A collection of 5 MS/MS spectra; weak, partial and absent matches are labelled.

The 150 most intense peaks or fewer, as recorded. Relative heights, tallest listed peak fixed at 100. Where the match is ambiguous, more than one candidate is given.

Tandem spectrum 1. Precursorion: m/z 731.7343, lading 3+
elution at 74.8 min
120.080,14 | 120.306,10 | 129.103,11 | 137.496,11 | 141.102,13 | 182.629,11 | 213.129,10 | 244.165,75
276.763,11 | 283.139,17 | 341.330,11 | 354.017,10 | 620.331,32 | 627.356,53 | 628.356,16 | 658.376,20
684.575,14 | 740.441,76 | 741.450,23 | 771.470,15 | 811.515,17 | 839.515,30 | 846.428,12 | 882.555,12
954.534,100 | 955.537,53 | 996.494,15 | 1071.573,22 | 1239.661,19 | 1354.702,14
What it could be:
1. (cam)-IRTAAGIVDPANGEIVVTDPK 0.35
Assignments:
954.534  b9
740.441  b7
244.165  y2
627.356  b6
955.537  b9 iso1
620.331  y12^2
839.515  b8
741.450  b7 iso1
1071.573  y10
658.376  y6
1239.661  y12
283.139  int(PAN)
811.515  a8
628.356  b6 iso1
771.470  y7
1354.702  y13
129.103  y1-H2O

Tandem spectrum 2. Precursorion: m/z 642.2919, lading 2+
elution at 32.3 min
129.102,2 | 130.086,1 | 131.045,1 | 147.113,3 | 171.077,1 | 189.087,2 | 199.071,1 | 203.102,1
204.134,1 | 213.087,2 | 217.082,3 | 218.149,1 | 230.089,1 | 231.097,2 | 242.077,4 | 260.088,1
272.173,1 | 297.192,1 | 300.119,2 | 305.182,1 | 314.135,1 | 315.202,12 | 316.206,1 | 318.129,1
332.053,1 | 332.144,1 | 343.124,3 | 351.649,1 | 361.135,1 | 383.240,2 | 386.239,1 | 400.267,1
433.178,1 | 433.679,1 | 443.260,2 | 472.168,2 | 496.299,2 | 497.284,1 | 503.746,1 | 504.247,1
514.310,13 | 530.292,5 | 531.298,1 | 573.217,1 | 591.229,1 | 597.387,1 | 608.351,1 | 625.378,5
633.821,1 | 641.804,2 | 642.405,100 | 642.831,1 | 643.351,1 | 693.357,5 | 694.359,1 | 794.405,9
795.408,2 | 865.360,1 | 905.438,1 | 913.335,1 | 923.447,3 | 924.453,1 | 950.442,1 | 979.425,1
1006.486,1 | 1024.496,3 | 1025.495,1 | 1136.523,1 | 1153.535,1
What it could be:
1. (carb)-SETETYSGAPAK 0.90
Elemental formula: C53H82N14O23
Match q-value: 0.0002
From protein: Ankyrin repeat domain-containing protein 17 isoform X1 (LOC113496677, A0A7E5VUF2)
Position in protein: 37-48
Protein's organism: Trichoplusia ni
Assignments:
315.202  y3
794.405  y8
530.292  y6
693.357  y7
242.077  b2-H2O
923.447  y9
1024.496  y10
343.124  b3-H2O
147.113  y1
795.408  y8 iso1
443.260  y5
129.102  y1-H2O
472.168  b4-H2O
231.097  int(ET)
213.087  int(ET-H2O)
130.086  y1-NH3
573.217  b5-H2O
131.045  b1
361.135  b3
203.102  int(ET-CO)
694.359  y7 iso1
316.206  y3 iso1
1025.495  y10 iso1
386.239  y4
905.438  y9-H2O
297.192  y3-H2O
218.149  y2
314.135  int(TET-H2O)
332.144  int(TET)
260.088  b2
1153.535  y11
503.746  y10-H2O^2
531.298  y6 iso1
1006.486  y10-H2O
591.229  b5
504.247  y10-H2O^2 iso1
924.453  y9 iso1

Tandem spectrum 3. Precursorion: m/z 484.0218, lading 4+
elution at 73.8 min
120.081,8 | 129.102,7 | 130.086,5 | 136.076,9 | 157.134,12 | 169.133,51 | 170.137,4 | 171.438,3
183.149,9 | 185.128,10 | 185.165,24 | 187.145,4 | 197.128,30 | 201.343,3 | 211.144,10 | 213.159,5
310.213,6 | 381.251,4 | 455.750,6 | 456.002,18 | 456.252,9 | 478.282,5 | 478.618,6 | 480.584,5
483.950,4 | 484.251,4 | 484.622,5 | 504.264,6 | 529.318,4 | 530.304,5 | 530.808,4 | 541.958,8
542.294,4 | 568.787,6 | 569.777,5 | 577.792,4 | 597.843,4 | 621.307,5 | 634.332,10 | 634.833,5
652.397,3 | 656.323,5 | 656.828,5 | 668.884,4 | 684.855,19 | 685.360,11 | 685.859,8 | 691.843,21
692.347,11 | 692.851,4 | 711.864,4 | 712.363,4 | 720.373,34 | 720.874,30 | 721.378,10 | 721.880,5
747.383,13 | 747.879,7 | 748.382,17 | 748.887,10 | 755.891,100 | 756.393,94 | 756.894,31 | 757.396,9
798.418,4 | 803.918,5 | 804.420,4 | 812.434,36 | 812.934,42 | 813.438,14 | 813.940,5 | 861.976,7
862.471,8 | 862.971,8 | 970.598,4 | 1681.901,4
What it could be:
1. LPVIAATIYRNT(-h2o)YRDGK 0.25
2. LPVIAATIYRNTYRD(-h2o)GK 0.10
Assignments, assuming the first:
755.891  y13^2
756.393  y13^2 iso1
169.133  int(PV-CO)
812.934  y14^2 iso1
812.434  y14^2
720.373  y12^2
756.894  y13^2 iso2
720.874  y12^2 iso1
197.128  int(PV)
185.165  int(VI-CO)
684.855  y11^2
813.438  y14^2 iso2
747.383  y13-NH3^2
157.134  int(IA-CO)
685.360  y11^2 iso1
185.128  int(IA)
211.144  b2
721.378  y12^2 iso2
634.332  y10^2
183.149  a2
757.396  y13^2 iso3
136.076  imm. Y
862.471  y15^2 iso1
541.958  y14^3
685.859  y11^2 iso2
862.971  y15^2 iso2
129.102  y1-H2O
861.976  y15^2
747.879  y13-NH3^2 iso1
568.787  y9-H2O^2
310.213  b3
455.750  y16^4
504.264  y13^3
721.880  y12^2 iso3
480.584  y12^3
130.086  y1-NH3
813.940  y14^2 iso3
634.833  y10^2 iso1
213.159  int(VI)
803.918  y14-NH3^2
577.792  y9^2
711.864  y12-NH3^2
804.420  y14-NH3^2 iso1
542.294  y14^3 iso1
712.363  y12-NH3^2 iso1
170.137  int(PV-CO) iso1
381.251  int(PVIA)

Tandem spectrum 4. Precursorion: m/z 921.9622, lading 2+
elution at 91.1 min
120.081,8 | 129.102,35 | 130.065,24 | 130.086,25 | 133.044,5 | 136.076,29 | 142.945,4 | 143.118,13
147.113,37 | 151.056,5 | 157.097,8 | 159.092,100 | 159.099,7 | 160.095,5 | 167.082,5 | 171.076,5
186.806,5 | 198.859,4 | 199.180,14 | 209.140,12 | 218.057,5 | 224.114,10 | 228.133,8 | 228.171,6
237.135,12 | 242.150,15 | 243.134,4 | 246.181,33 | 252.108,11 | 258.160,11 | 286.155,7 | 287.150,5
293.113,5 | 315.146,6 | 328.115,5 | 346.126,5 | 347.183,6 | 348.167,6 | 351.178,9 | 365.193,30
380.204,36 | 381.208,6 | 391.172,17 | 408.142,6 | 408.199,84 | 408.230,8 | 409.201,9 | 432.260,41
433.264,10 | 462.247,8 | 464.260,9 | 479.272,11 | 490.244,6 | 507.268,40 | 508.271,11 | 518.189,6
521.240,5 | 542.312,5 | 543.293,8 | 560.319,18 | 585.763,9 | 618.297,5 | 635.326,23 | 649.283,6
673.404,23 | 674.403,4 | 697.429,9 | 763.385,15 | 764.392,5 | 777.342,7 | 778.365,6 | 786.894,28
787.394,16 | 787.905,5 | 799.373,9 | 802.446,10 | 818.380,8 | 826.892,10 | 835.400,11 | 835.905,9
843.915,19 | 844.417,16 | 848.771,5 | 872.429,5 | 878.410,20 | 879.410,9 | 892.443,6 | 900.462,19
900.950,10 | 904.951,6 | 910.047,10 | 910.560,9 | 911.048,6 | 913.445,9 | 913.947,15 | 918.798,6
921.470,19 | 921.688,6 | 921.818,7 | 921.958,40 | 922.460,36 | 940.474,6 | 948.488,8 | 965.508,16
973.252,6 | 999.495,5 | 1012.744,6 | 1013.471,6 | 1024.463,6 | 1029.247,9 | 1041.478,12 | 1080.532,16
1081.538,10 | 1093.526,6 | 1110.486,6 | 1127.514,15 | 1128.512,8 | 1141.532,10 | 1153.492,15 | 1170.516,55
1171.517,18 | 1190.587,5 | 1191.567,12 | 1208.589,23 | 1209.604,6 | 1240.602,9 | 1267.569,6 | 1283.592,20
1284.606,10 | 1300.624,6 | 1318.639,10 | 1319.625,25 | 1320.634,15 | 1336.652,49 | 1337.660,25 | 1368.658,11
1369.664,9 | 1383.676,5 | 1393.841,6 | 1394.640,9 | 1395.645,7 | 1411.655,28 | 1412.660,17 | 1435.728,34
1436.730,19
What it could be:
1. (carb)-LNHVQQDYELQWVK 0.85
Elemental formula: C83H123N23O25
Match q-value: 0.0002
From protein: Kinesin-like protein KIF20B isoform X1 (LOC113499871, A0A7E5W7P1)
Position in protein: 193-206
Protein's organism: Trichoplusia ni
Assignments:
159.092  imm. W
408.199  b3
1170.516  b9
1336.652  y10
432.260  y3
921.958  precursor^2
507.268  b4
147.113  y1
380.204  a3
922.460  precursor^2 iso1
129.102  a1
1435.728  y11
246.181  y2
365.193  int(HVQ)
136.076  imm. Y
786.894  y12^2
1411.655  b11
1319.625  y10-NH3
130.086  y1-NH3
1337.660  y10 iso1
1208.589  y9
635.326  b5
673.404  y5
878.410  b7
1283.592  b10
843.915  y13^2
1436.730  y11 iso1
1171.517  b9 iso1
560.319  y4
1412.660  b11 iso1
391.172  b3-NH3
844.417  y13^2 iso1
965.508  y7
787.394  y12^2 iso1
1080.532  y8
242.150  int(LQ)
913.947  precursor-NH3^2 iso1
763.385  b6
1153.492  b9-NH3
1320.634  y10-NH3 iso1
1041.478  b8
209.140  int(HV-CO)
1191.567  y9-NH3
237.135  int(HV)
835.400  y13-NH3^2
479.272  a4
258.160  int(WV-CO)
252.108  int(NH)
508.271  b4 iso1
1081.538  y8 iso1
433.264  y3 iso1
802.446  y6
1318.639  y10-H2O
1284.606  b10 iso1
224.114  int(NH-CO)
835.905  y13-NH3^2 iso1
913.445  precursor-NH3^2
799.373  b12^2
1394.640  b11-NH3
585.763  b9^2
409.201  b3 iso1
879.410  b7 iso1
351.178  int(NHV)
157.097  b1
228.133  int(VQ)
948.488  y7-NH3
543.293  y4-NH3
1395.645  b11-NH3 iso1
286.155  int(WV)
315.146  int(QW)
490.244  b4-NH3
408.142  int(DYE)
381.208  a3 iso1
228.171  y2-H2O
542.312  y4-H2O
287.150  int(QW-CO)
160.095  imm. W iso1
521.240  b8^2
618.297  b5-NH3
1190.587  y9-H2O
293.113  int(YE)
764.392  b6 iso1
243.134  int(EL)
674.403  y5 iso1

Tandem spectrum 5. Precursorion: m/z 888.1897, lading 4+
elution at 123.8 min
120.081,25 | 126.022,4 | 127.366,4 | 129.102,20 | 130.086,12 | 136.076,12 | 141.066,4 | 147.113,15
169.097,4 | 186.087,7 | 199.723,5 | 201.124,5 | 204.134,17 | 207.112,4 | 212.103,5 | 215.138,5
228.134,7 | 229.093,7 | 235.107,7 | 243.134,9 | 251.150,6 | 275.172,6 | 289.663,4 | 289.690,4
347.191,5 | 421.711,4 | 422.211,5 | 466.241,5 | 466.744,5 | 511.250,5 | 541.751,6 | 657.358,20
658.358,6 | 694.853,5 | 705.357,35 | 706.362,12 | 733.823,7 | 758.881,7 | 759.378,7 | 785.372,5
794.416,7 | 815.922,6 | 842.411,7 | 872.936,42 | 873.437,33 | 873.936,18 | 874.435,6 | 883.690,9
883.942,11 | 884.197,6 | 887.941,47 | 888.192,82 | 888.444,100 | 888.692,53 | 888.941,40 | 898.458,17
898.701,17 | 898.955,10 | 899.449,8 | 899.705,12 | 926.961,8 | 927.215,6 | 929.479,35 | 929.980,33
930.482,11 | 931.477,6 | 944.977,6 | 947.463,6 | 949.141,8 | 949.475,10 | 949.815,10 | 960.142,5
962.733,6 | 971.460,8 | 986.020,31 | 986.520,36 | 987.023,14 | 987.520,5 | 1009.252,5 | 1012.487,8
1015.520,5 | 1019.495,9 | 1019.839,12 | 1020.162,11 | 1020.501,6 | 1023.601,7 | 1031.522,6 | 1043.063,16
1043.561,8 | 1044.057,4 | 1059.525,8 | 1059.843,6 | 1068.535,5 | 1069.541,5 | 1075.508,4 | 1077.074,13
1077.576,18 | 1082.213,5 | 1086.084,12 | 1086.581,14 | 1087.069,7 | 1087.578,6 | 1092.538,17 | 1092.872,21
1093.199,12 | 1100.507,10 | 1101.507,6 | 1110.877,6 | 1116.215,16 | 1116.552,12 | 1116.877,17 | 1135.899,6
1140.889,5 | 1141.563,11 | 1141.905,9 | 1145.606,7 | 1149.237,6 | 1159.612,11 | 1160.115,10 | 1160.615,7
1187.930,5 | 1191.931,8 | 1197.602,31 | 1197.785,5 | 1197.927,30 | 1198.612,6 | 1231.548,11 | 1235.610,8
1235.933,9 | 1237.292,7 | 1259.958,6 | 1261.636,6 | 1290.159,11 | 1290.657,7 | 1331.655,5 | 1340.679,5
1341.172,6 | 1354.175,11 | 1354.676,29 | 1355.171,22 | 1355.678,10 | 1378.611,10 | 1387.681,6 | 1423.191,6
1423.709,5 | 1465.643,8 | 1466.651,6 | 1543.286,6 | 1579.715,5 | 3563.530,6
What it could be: no reliable match

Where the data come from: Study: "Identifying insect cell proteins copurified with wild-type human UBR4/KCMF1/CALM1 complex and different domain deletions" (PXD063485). Sample source (organism): Trichoplusia ni. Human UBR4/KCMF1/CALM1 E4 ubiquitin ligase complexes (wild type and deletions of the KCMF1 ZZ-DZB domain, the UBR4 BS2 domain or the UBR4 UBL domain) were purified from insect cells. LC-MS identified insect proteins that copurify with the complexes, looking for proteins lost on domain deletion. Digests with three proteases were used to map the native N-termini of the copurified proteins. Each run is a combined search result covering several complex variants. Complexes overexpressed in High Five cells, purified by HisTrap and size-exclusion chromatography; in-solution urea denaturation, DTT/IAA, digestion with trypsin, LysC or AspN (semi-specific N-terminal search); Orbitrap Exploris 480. Experimental condition: strain: High Five cells; material: purified recombinant human UBR4/KCMF1/CALM1 complex with copurified insect proteins; extract: HisTrap affinity and size-exclusion purification. Cleavage enzyme: trypsin. Instrument: Orbitrap Exploris 480, HCD.